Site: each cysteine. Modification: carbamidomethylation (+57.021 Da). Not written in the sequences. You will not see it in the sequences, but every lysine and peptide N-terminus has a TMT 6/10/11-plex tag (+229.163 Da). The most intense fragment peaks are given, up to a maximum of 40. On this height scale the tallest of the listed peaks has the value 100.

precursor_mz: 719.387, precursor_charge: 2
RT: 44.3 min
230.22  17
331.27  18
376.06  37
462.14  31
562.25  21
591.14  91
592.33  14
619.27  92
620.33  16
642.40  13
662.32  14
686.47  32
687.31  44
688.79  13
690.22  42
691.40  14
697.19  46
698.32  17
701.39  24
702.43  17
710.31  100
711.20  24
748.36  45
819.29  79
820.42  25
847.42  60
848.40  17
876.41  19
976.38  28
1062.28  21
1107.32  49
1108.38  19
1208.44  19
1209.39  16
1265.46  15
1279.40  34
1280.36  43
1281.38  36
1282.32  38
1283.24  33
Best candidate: TMEVEGGEK (prob. 0.99)
Theoretical neutral mass: 1436.7587 Da
Cleavages seen: 7 of 8
Precursor neutral mass: 1436.759 Da
Termini: one end was not made by the enzyme
Explained peaks: 376.06 = y1, 562.25 = y3, 619.27 = y4, 748.36 = y5, 847.42 = y6, 976.38 = y7, 1107.32 = y8, 331.27 = b1, 462.14 = b2, 591.14 = b3, 690.22 = b4, 819.29 = b5, 876.41 = b6, 1062.28 = b8, 710.31 = parent-18^2+, 592.33 = b3 13C, 620.33 = y4 13C, 691.40 = b4 13C, 820.42 = b5 13C, 848.40 = y6 13C, 1108.38 = y8 13C

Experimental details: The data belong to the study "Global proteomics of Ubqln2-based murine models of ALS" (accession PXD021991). Organisms in this study: Homo sapiens and Mus musculus. Sample conditions: material: hippocampus; tmt channels: Ubqln2 knockout and wild type littermates mixed; method: TMT10-plex SPS-MS3, Orbitrap Fusion; fraction: 9. Proteins were cut into peptides with trypsin. The fragmentation method was CID. Fragment m/z values are accurate only to about 0.5.